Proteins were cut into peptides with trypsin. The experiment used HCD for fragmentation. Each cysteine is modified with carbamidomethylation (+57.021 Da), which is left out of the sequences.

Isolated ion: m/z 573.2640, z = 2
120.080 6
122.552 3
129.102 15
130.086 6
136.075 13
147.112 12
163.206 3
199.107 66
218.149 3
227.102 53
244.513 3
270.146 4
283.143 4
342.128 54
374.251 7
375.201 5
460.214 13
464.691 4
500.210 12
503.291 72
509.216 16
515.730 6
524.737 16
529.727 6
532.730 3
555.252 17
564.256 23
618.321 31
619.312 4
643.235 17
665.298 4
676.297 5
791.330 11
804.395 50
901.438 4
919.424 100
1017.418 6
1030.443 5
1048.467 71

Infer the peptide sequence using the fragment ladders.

Precursor: m/z 573.2640; charge: 2+; neutral mass: 1144.513 Da.

Reading the y ions from the C-terminus, with water plus a proton (19.018) as the start:
y1 147.112: +128.094 = K
y2 218.149: +71.037 = A
y3 374.251: +156.102 = R
y4 503.291: +129.040 = E
y5 618.321: +115.030 = D
y6 804.395: +186.074 = W
y7 919.424: +115.029 = D
y8 1048.467: +129.043 = E
Intact peptide (MH+) less the final y ion: 97.05 = P

The b series goes from the N-terminus, and its starting value is a proton (1.007):
b2 227.102: +226.095 = a gap that fits E + P (order open)
b3 342.128: +115.026 = D
b5 643.235: +301.107 = a gap that fits D + W (order open)

PEDWDERAK matches; calculated mass 1144.515 Da.

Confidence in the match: 99%
Peak labels: 129.102 [y1-H2O] | 130.086 [y1-NH3] | 147.112 [y1] | 199.107 [a2] | 218.149 [y2] | 227.102 [b2] | 342.128 [b3] | 374.251 [y3] | 460.214 [y7++] | 464.691 [b7++] | 500.210 [b8++] | 503.291 [y4] | 515.730 [y8-H2O++] | 524.737 [y8++] | 564.256 [precursor-H2O++] | 618.321 [y5] | 643.235 [b5] | 804.395 [y6] | 919.424 [y7] | 1030.443 [y8-H2O] | 1048.467 [y8]